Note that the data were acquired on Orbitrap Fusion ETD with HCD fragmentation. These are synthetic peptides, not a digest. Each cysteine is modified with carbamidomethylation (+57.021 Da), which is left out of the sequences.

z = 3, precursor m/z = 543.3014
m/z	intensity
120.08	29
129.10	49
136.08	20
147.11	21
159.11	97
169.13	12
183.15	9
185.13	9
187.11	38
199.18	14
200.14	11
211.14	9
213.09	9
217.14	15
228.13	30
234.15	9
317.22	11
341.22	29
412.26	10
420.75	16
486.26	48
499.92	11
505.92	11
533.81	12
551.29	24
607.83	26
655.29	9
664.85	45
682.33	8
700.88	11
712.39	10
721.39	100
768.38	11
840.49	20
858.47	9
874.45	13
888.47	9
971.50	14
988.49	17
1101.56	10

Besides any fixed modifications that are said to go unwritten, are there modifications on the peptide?
No, there is none to report.

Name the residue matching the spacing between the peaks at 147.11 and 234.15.
Observed difference: 87.04. Matching residue: serine (S). Residue mass: 87.03.

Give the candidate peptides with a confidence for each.
  SVLNLLCEHSKLSK: 99%

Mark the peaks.
147.11 y1, 234.15 y2, 988.49 y8, 551.29 y9^2, 607.83 y10^2, 664.85 y11^2, 721.39 y12^2, 187.11 b2, 129.10 y1-H2O, 712.39 y12-H2O^2, 159.11 a2, 200.14 int(LN-CO), 228.13 int(LN), 341.22 int(LNL)

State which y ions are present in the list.
y1, y2, y8, y9, y10, y11 and y12.